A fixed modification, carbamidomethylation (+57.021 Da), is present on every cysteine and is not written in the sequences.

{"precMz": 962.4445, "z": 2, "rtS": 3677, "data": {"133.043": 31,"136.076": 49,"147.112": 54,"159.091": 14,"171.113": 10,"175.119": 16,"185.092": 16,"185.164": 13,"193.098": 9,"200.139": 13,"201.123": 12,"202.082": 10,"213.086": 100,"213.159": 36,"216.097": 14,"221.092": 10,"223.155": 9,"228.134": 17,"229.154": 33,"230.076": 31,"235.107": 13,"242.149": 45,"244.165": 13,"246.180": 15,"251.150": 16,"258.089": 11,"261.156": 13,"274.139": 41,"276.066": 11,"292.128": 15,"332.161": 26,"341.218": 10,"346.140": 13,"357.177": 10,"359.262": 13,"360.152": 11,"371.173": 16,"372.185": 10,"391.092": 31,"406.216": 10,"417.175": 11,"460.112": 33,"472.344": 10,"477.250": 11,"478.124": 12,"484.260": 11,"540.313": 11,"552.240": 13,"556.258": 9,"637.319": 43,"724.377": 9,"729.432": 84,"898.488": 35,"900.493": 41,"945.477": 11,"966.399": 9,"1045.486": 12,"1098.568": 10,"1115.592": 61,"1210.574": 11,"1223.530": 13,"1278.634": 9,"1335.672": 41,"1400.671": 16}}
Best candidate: NDPDFGYSQGNPCILVK
Reliability: confident
Calculated mass: 1922.8833 Da | Explained intensity: 40% | Organism: Homo sapiens | Measured neutral mass: 1922.874 Da | Order taken from the database: N1-D2, P3-F5, S8-Q9, G10-N11, P12-C13
Fragment ions: y1 +K at 147.112 | y2 +V at 246.180 | y3 +L at 359.262 | y4 +I at 472.344 | y6 +PC at 729.432 | y8 +GN at 900.493 | y10 +SQ at 1115.592 | y11 +Y at 1278.634 | y12 +G at 1335.672 | b2 +ND at 230.076 | y2-NH3 at 229.154 | y10-NH3 at 1098.568 | a2 at 202.082 | internal PDF at 360.152 | internal PCI at 371.173 | internal PDFG at 417.175 | internal PCIL at 484.260 | imm C(cam) at 133.043 | imm Y at 136.076

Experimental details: The sample is from Homo sapiens. The sample: clinical group: rheumatoid arthritis; material: CD14+ monocytes; treatment: tocilizumab; time: 4 months; method: LC-MS/MS Q Exactive. Fragmented using HCD.